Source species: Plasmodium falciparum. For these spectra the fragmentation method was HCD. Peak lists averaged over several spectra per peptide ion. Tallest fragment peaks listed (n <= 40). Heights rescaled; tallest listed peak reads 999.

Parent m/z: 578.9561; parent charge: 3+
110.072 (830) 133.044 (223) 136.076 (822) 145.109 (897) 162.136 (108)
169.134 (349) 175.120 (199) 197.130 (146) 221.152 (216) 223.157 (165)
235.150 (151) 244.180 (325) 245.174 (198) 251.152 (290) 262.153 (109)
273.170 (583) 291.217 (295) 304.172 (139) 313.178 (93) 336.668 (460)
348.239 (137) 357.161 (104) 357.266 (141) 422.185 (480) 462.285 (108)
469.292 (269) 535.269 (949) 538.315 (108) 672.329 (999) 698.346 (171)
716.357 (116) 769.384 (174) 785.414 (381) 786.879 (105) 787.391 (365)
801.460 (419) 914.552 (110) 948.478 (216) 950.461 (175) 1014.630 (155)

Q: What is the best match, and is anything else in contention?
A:
1) (+144.10)-QPVC(+57.02)SAYLHLC(+57.02)SR | near certain

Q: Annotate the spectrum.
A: 175.120: y1 | 262.153: y2 | 422.185: y3 | 535.269: y4 | 672.329: y5 | 336.668: y5^2 | 785.414: y6 | 948.478: y7 | 273.170: b1 | 469.292: b3 | 716.357: b5 | 787.391: b6 | 950.461: b7 | 698.346: b5-H2O | 769.384: b6-H2O | 245.174: a1 | 169.134: internal PV-CO | 197.130: internal PV | 223.157: internal LH-CO | 251.152: internal LH | 357.161: internal PVC(+57.02) | 110.072: imm(H) | 133.044: imm(C(cam)) | 136.076: imm(Y) | 145.109: cleaved tag